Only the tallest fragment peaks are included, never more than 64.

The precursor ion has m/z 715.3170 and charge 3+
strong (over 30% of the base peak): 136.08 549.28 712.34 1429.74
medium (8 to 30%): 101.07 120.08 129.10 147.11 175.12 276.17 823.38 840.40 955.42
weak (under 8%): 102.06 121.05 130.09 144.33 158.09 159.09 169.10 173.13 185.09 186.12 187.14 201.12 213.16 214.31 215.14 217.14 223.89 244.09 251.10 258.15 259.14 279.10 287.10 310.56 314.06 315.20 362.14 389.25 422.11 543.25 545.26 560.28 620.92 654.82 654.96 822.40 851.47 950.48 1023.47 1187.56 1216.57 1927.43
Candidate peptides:
1. GKLDYYDGNYDQYC(+57.02)ITR	confident
Modifications: carbamidomethylation on C14; Formula: C94H134N24O32S; Calculated monoisotopic mass: 2142.9317 Da; Mass error: -1.2 ppm; Intensity explained: 63%; Backbone bonds with an ion: 8 of 16; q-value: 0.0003; Protein's organism: Trypanosoma brucei
Identified fragments: Q immonium at 101.07, Y immonium at 136.08, y(1)-17 at 158.09, b(2)-17 at 169.10, y(1) at 175.12, b(2) at 186.12, int(IT-28) at 187.14, int(IT) at 215.14, int(DQ) at 244.09, int(DY-28) at 251.10, y(2)-17 at 259.14, y(2) at 276.17, int(DY) at 279.10, int(DGN) at 287.10, y(3) at 389.25, y(4) at 549.28, b(5)-17 at 560.28, y(5) at 712.34, y(6)-17 at 823.38, y(6) at 840.40, y(7) at 955.42

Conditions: Organism of origin: Trypanosoma brucei. Experimental condition: material: cells; time: bloodstream form. Enzyme used for proteolysis: trypsin. The instrument used was Q Exactive. Charge deconvolution was applied to those fragments whose charge was readable.